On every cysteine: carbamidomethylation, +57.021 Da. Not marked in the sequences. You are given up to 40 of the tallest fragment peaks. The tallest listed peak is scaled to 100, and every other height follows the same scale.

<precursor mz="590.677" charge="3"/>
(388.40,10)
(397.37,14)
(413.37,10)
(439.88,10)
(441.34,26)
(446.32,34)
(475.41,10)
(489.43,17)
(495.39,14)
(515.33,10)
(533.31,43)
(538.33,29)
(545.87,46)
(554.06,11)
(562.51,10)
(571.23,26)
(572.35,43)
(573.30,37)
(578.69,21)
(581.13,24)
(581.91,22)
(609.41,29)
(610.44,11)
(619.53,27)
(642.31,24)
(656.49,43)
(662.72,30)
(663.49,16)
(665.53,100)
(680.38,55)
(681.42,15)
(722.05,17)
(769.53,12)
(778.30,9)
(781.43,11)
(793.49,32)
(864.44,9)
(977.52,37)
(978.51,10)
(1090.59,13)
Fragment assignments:
y4: 446.32
y5 +S: 533.31
y6 +F: 680.38
y7 +L: 793.49
y7 2+: 397.37
y9 2+ +PV: 495.39
y12 2+ +PQD: 665.53
y13 2+ +L: 722.05
b4: 441.34
b5 +P: 538.33
b7 +QD: 781.43
b8 2+ +P: 439.88
b9 +V: 977.52
b9 2+: 489.43
b10 +L: 1090.59
b10 2+: 545.87
b11 2+ +F: 619.53
b12 2+ +S: 662.72
y5-H2O: 515.33
y14-H2O 2+: 769.53
a4: 413.37
y6 M+1: 681.42
b9 M+1: 978.51
Top hit: LTILPQDPVLFSGTLR
Est. probability: 0.95
Other contenders: LTIIPQDPVLFSGTLR (0.05)
I/L variants: identical fragment masses.
PTMs: none
Calculated monoisotopic mass: 1769.0087 Da
Order not shown by the fragments: L1-I3, Q6-D7, G13-R16

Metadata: Species sampled: Magallana gigas. Recorded for this sample: material: gill mitochondria; extract: phosphoprotein-enriched mitochondrial proteins. Digestion protease: trypsin. The fragment scans are low resolution (about ±0.5 m/z).